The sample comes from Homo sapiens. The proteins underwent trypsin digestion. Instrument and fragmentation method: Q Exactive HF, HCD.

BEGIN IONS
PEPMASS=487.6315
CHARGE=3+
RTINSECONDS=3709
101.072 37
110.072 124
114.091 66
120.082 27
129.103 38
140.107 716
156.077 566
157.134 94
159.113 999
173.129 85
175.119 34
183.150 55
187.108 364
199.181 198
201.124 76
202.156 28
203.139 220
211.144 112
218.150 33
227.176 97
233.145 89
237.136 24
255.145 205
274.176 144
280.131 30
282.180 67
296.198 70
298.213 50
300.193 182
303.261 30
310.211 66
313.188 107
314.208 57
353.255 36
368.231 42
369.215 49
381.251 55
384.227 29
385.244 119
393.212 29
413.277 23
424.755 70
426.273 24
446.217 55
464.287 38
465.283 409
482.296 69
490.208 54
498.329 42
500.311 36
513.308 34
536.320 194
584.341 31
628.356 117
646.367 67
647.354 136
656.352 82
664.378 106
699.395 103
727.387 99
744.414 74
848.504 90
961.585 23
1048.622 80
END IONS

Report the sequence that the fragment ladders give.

At charge 3+, a precursor m/z of 487.6315 gives a neutral mass of 1459.873 Da.

y series, read from the C-terminus, starting from water plus a proton (19.018):
y1 156.077: +137.059 = H
y2 255.145: +99.068 = V
y3 368.231: +113.086 = L/I
y4 465.283: +97.052 = P
y5 536.320: +71.037 = A
y6 664.378: +128.058 = Q
y 848.504: +184.126 = possibly A + L/I (order not shown)
y 961.585: +113.081 = L/I
y 1048.622: +87.037 = S
Step from the last y ion to MH+: 412.26 = unidentified residues

b-ion ladder, read starting at the N-terminus, from a single proton (1.007):
b2 187.108: +186.101 = possibly S + V (order not shown)
b3 300.193: +113.085 = L/I
b4 413.277: +113.084 = L/I
b5 500.311: +87.034 = S

Reading, N- to C-terminus: [gap 186.101]LLSL[gap 184.126]QAPLVH (unresolved stretches are given as masses). Mass does not tell L from I, so L stands for either.

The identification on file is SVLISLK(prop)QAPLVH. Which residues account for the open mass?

186.101: SV, 186.100 by calculation
184.126: K(prop), 184.121 by calculation
Total: 1459.876 Da calculated, 1459.873 Da from the precursor.

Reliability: probable
What each peak is: [(101.072, "immonium Q"), (110.072, "immonium H"), (156.077, "y1"), (159.113, "a2"), (173.129, "int. IS-CO"), (183.150, "int. PL-CO"), (187.108, "b2"), (199.181, "int. LI-CO"), (201.124, "int. IS"), (211.144, "int. PL"), (227.176, "int. LI"), (233.145, "y4^2+"), (237.136, "y2-H2O"), (255.145, "y2"), (282.180, "b3-H2O"), (296.198, "int. LIS-H2O"), (298.213, "int. LK(prop)"), (300.193, "b3"), (310.211, "int. PLV"), (313.188, "int. K(prop)Q"), (314.208, "int. LIS"), (368.231, "y3"), (381.251, "int. APLV"), (384.227, "int. K(prop)QA"), (385.244, "int. SLK(prop)"), (413.277, "b4"), (424.755, "y7^2+"), (426.273, "int. LK(prop)Q"), (465.283, "y4"), (482.296, "b5-H2O"), (498.329, "int. ISLK(prop)"), (500.311, "b5"), (513.308, "int. SLK(prop)Q"), (536.320, "y5"), (647.354, "y6-NH3"), (664.378, "y6"), (848.504, "y7"), (961.585, "y8"), (1048.622, "y9")]